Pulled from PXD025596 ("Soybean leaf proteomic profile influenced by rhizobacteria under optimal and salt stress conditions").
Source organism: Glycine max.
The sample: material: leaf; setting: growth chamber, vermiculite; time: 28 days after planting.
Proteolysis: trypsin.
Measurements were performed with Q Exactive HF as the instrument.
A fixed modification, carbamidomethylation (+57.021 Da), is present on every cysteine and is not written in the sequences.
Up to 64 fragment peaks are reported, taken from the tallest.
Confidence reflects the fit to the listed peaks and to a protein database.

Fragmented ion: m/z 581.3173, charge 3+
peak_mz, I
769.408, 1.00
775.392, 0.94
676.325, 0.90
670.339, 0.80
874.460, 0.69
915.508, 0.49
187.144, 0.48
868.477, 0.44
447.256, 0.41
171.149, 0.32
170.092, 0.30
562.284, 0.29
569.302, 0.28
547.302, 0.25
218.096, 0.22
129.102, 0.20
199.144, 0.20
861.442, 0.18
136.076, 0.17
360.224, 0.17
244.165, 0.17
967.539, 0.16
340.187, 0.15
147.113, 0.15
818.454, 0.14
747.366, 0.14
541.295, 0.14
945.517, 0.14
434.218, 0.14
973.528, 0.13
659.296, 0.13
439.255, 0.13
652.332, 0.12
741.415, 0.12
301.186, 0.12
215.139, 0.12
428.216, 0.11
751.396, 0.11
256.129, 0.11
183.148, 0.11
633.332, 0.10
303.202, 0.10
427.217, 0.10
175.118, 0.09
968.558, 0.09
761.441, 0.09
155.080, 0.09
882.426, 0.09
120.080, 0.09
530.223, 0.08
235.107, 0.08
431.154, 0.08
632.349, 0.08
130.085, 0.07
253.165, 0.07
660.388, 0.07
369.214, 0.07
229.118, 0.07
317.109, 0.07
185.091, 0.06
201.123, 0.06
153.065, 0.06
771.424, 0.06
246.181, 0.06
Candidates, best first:
  KDSPLEVVVVNDSGGVK (near certain, 99%)
Formula: C75H128N20O27 | Theoretical neutral mass: 1740.9258 Da | Precursor mass error: +2.5 ppm | Explained intensity: 63% | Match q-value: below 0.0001 | Residues whose order the peaks leave open: K1-P4
Peaks accounted for:
* 129.102 = y1-H2O+
* 130.085 = y1-NH3+
* 147.113 = y1+
* 171.149 = VV-CO internal
* 185.091 = SP internal
* 199.144 = VV internal
* 201.123 = EV-CO internal
* 229.118 = EV internal
* 246.181 = y2+
* 303.202 = y3+
* 317.109 = NDS internal
* 340.187 = PLE internal
* 360.224 = y4+
* 427.217 = SPLE internal
* 428.216 = b4+
* 439.255 = PLEV internal
* 447.256 = y5+
* 541.295 = b5+
* 562.284 = y6+
* 652.332 = b6-H2O+
* 659.296 = y7-NH3+
* 670.339 = b6+
* 676.325 = y7+
* 741.415 = a7+
* 751.396 = b7-H2O+
* 769.408 = b7+
* 775.392 = y8+
* 868.477 = b8+
* 874.460 = y9+
* 967.539 = b9+
* 973.528 = y10+
Apparently also in the isolation window: NMPGTIIAMGR/2 at m/z 580.80, with y1+ 175.118, y4+ 434.218, y5+ 547.302, y6+ 660.388, y8+ 818.454, y9+ 915.508